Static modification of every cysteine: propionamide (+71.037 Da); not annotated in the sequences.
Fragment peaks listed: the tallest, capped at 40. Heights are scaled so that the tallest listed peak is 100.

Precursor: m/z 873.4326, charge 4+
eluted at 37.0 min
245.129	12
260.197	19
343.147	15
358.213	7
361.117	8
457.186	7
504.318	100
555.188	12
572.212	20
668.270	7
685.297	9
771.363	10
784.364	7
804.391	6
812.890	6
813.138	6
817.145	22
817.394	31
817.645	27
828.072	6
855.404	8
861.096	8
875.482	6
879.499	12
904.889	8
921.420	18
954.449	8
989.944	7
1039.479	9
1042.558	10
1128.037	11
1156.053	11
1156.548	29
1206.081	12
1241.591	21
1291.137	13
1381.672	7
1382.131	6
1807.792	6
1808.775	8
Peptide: LLPNMNDIVAVGPEHFYATNDHYFLDPFLK [uncertain]
Annotated peaks: 504.318 is y4 | 1156.548 is b21^2 | 572.212 is int(PNMND) | 260.197 is y2 | 879.499 is y7 | 1156.053 is y19^2 | 1042.558 is y8 | 685.297 is int(PNMNDI) | 361.117 is int(MND) | 457.186 is int(PNMN) | 358.213 is int(PFL)

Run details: Digestion: trypsin. Instrument: Orbitrap Exploris 240, HCD.